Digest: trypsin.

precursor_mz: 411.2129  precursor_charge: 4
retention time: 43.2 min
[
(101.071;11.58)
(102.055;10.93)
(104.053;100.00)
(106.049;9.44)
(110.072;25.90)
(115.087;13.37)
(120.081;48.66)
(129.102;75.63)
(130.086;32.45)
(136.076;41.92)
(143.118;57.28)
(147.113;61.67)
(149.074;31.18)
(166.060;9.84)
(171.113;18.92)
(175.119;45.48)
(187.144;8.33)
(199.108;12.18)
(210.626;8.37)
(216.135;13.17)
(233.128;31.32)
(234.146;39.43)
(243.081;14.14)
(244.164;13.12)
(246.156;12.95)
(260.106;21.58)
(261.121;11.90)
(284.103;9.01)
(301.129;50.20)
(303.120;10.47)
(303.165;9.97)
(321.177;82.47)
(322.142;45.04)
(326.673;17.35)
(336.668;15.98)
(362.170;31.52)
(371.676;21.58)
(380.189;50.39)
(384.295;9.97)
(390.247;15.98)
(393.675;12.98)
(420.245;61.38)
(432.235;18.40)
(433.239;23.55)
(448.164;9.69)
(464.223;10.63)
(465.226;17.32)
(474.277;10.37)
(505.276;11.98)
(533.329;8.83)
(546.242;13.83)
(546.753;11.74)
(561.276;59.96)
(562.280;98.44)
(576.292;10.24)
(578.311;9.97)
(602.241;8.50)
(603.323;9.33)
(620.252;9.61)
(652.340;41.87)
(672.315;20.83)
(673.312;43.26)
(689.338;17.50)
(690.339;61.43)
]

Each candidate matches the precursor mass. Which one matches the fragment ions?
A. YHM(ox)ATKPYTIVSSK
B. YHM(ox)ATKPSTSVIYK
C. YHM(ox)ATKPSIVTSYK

YHM(ox)ATKPYTIVSSK, choice A.

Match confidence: 98%
Annotation: 104.05 = Imm-M, 110.07 = Imm-H, 129.10 = y1-H2O, 130.09 = y1-NH3, 136.08 = Imm-Y, 147.11 = y1, 210.63 = y4^2+, 216.14 = y2-H2O, 234.15 = y2, 260.11 = b4^2+, 301.13 = b2, 303.17 = y3-H2O, 321.18 = y3, 362.17 = internal-PYT, 420.25 = y4, 448.16 = b3, 533.33 = y5, 602.24 = b5-H2O, 620.25 = b5